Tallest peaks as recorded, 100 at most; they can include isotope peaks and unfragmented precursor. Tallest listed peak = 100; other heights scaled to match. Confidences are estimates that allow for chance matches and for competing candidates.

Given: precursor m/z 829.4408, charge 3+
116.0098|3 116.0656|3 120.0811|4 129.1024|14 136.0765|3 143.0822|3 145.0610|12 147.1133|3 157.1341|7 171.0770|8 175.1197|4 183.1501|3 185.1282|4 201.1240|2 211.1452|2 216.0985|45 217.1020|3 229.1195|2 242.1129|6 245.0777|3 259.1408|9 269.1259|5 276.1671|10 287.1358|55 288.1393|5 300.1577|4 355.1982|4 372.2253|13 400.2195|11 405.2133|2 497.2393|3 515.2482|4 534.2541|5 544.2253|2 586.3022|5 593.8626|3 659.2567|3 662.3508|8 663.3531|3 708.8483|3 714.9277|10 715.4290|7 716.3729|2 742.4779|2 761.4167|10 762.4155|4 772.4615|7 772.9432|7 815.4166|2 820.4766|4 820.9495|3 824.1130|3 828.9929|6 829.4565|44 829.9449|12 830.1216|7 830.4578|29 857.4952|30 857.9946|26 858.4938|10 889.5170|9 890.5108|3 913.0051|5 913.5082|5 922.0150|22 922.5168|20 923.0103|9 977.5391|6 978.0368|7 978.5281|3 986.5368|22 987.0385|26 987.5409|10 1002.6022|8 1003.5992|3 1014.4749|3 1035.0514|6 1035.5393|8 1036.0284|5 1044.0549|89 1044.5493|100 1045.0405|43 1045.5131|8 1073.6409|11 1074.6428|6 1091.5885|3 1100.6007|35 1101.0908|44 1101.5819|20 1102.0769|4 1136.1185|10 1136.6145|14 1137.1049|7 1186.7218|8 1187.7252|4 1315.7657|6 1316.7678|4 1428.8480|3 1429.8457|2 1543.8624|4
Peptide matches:
* SGAAIDEEGLDLELALKVKEETR: 99%
Mods: none; Mass error: +3.8 ppm; Explained intensity: 71%; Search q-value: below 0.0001; Protein match: Homoserine dehydrogenase (hom, Q6LWK7); Residues: 43-65; Protein's organism: Methanococcus maripaludis
Marked peaks: internal AA at 143.0822; b2 at 145.0610; internal AI-CO at 157.1341; y1 at 175.1197; internal AI at 185.1282; internal ID-CO at 201.1240; b3 at 216.0985; b3 M+1 at 217.1020; internal ID at 229.1195; internal DE at 245.0777; y2-NH3 at 259.1408; b4-H2O at 269.1259; y2 at 276.1671; b4 at 287.1358; b4 M+1 at 288.1393; internal AID at 300.1577; a5 at 372.2253; b5 at 400.2195; y3 at 405.2133; b6-H2O at 497.2393; b6 at 515.2482; y4 at 534.2541; y10^2+ at 593.8626; y5 at 662.3508; y5 M+1 at 663.3531; y12^2+ at 714.9277; y12^2+ M+1 at 715.4290; y6 at 761.4167; y6 M+1 at 762.4155; y14-NH3^2+ at 820.4766; y15^2+ at 857.4952; y15^2+ M+1 at 857.9946; y15^2+ M+2 at 858.4938; y7 at 889.5170; y16-H2O^2+ at 913.0051; y16-H2O^2+ M+1 at 913.5082; y16^2+ at 922.0150; y16^2+ M+1 at 922.5168; y16^2+ M+2 at 923.0103; y17-H2O^2+ at 977.5391; y17-H2O^2+ M+1 at 978.0368; y17^2+ at 986.5368; y17^2+ M+1 at 987.0385; y17^2+ M+2 at 987.5409; y8 at 1002.6022; y8 M+1 at 1003.5992; y18-H2O^2+ at 1035.0514; y18-NH3^2+ at 1035.5393; y18^2+ at 1044.0549; y18^2+ M+1 at 1044.5493; y9 at 1073.6409; y9 M+1 at 1074.6428; y19-H2O^2+ at 1091.5885; y19^2+ at 1100.6007; y20^2+ at 1136.1185; y20^2+ M+1 at 1136.6145; y10 at 1186.7218; y10 M+1 at 1187.7252; y11 at 1315.7657; y11 M+1 at 1316.7678; y12 at 1428.8480; y12 M+1 at 1429.8457; y13 at 1543.8624

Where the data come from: Species in the dataset: Nitratidesulfovibrio vulgaris str. Hildenborough and Methanococcus maripaludis S2. For digestion, trypsin was used. Instrument used: Orbitrap Exploris 480. Fragmentation used: HCD.